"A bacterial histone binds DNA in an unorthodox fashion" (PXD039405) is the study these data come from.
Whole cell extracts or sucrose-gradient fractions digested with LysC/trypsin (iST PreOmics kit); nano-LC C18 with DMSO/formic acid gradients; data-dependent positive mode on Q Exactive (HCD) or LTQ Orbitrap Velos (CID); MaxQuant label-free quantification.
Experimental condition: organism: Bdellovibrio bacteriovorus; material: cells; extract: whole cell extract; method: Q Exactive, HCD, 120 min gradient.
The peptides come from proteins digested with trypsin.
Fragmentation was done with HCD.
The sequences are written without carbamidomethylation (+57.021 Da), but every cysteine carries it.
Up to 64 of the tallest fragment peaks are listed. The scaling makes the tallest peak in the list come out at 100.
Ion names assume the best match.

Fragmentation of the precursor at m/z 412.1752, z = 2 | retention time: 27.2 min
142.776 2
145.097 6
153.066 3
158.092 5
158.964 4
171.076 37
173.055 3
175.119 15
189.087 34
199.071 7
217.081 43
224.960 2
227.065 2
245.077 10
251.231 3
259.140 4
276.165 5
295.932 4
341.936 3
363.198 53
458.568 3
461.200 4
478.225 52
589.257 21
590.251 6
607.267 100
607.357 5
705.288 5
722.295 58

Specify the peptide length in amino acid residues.
Its length is 7 residues.

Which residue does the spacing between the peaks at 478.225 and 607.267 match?
The distance between the peaks is 129.042, which fits the residue mass of glutamate (E), 129.043.

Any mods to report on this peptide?
No, there is none to report.

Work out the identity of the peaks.
175.119 [y1 +R]; 276.165 [y2 +T]; 363.198 [y3 +S]; 478.225 [y4 +D]; 607.267 [y5 +E]; 722.295 [y6 +D]; 217.081 [b2 +TD]; 158.092 [y1-NH3]; 259.140 [y2-NH3]; 461.200 [y4-NH3]; 589.257 [y5-H2O]; 199.071 [b2-H2O]; 189.087 [a2]; 227.065 [int DE-H2O]; 245.077 [int DE]

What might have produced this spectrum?
TDEDSTR
Confidence: high, 99%

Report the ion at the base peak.
For m/z 607.267, the assignment is y5: the last 5 residues (EDSTR), charge 1+.